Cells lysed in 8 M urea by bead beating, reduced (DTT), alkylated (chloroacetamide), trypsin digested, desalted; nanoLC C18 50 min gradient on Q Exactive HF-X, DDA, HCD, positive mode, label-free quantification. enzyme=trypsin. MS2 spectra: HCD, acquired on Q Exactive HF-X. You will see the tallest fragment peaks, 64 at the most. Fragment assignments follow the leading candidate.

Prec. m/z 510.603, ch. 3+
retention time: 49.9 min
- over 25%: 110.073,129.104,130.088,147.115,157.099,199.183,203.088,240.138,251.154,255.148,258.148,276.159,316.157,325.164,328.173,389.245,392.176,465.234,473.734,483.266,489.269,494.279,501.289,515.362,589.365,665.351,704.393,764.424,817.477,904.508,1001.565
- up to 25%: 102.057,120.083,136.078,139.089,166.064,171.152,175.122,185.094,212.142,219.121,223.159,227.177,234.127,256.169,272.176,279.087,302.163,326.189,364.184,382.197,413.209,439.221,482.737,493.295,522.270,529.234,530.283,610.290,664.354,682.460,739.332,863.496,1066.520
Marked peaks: 129.10 y1-H2O | 501.29 y9²⁺ | 147.12 y1 | 704.39 y6 | 465.23 b4-CH4SO | 489.27 prec-CH4SO³⁺ | 110.07 imm(H) | 1001.57 y9 | 316.16 int SID | 130.09 y1-NH3 | 904.51 y8 | 589.37 y5 | 258.15 y2-H2O | 817.48 y7 | 276.16 y2 | 389.25 y3 | 328.17 b3-CH4SO | 392.18 b3 | 382.20 int MLH | 529.23 b4 | 413.21 int PSID | 279.09 b2 | 102.06 imm(E)
Proposed peptide: M(+15.99)MLHPSIDSLLEK, 65% / MM(+15.99)LHPSIDSLLEK, 30%
Same sequence; the site is what is uncertain.
From protein: DNA-directed RNA polymerase subunit omega (rpoZ, A0A2R8A1B2) | Protein positions: 1-13 | Organism: Carnobacterium divergens